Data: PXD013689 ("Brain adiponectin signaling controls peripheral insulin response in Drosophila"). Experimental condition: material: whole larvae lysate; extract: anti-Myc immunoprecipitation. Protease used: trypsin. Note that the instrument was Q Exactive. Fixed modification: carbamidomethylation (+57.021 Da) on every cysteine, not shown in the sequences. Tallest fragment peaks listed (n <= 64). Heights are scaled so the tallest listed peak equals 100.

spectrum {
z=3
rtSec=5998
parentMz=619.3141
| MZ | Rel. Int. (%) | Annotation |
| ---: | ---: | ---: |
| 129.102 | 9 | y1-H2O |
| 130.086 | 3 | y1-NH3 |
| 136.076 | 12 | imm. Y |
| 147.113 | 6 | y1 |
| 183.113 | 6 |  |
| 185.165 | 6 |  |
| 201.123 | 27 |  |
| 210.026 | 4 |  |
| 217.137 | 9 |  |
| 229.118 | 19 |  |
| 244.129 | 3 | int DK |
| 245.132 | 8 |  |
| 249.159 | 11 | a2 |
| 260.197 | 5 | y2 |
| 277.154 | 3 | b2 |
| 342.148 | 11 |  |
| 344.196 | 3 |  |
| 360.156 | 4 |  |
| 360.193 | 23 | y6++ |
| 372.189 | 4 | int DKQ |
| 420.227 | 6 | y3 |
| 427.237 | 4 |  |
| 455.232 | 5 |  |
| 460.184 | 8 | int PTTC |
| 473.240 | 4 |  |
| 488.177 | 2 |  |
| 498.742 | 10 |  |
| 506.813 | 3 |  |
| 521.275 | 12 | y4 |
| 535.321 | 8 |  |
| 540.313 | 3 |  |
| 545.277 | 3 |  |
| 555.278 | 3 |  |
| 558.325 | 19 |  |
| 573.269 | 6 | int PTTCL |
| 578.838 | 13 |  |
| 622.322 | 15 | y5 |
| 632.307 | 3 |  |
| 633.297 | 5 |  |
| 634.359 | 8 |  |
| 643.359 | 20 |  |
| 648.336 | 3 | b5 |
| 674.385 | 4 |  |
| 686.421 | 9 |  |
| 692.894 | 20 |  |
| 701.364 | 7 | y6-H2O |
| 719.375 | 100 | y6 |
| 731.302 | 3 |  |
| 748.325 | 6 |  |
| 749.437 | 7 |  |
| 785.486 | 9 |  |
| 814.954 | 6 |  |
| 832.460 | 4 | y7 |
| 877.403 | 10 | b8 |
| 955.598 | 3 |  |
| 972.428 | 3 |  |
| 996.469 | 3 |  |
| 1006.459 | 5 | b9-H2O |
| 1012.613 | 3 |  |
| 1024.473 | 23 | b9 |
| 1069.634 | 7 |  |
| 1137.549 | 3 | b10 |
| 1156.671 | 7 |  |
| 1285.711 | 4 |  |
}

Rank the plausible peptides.
LYDKQGN[Deamidated]GFIPTTCLK (confidence 95%)

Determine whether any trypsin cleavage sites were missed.
1 altogether: after K4.